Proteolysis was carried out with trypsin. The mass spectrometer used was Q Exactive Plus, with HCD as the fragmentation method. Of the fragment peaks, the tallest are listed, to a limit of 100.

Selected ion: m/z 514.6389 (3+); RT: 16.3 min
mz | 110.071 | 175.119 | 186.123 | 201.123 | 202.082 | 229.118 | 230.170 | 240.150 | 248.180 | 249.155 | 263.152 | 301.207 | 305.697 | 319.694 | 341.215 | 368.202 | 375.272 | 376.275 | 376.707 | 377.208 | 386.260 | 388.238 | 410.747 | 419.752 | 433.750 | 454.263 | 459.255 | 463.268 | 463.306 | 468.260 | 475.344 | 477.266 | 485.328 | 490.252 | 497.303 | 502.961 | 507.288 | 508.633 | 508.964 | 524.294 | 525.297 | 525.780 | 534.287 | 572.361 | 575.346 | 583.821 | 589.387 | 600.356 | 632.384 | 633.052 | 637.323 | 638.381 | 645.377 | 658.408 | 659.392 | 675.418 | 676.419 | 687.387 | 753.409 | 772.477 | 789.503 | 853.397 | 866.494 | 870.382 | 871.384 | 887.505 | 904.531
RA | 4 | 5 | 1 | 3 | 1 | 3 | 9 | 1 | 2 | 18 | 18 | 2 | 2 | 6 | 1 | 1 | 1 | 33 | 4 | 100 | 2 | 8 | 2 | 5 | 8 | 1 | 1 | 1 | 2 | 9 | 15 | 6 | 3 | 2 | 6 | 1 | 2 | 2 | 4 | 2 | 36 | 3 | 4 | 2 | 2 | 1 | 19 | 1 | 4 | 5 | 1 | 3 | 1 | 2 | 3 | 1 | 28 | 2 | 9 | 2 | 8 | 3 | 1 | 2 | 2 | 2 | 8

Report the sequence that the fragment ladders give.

The precursor at m/z 514.6389, charge 3+, has a neutral mass of 1540.895 Da.

Reading the y ions from the C-terminus, with water plus a proton (19.018) as the start:
y1 376.275: +357.257 = K(+229.16)
y2 475.344: +99.069 = V
y3 589.387: +114.043 = N
y4 676.419: +87.032 = S
y5 789.503: +113.084 = L/I
y6 904.531: +115.028 = D
Taking the last y ion from MH+ leaves 637.37 = an unresolved gap

b series, read from the N-terminus, beginning at a proton (1.007):
b1 301.207: +300.200 = A with the terminal +229.16
b2 388.238: +87.031 = S
b3 525.297: +137.059 = H
b4 638.381: +113.084 = L/I
b5 753.409: +115.028 = D
b6 866.494: +113.085 = L/I

Peptide matched to the spectrum: (tmt)-ASHLDLSNVK(tmt), computed mass 1540.898 Da. The mass differences alone cannot distinguish L from I.

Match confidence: secure
Identified fragments: 376.275 y1; 475.344 y2; 589.387 y3; 676.419 y4; 789.503 y5; 904.531 y6; 301.207 b1; 388.238 b2; 525.297 b3; 263.152 b3^2+; 638.381 b4; 319.694 b4^2+; 753.409 b5; 377.208 b5^2+; 866.494 b6; 433.750 b6^2+; 477.266 b7^2+; 534.287 b8^2+; 583.821 b9^2+; 572.361 y3-17; 658.408 y4-18; 659.392 y4-17; 772.477 y5-17; 887.505 y6-17; 507.288 b3-18; 368.202 b5-18^2+; 468.260 b7-18^2+; 497.303 a3; 508.633 parent-18^3+; 508.964 parent-17^3+; 201.123 internal LS; 202.082 internal SN; 229.118 internal LD; 110.071 immonium H; 230.170 tag ion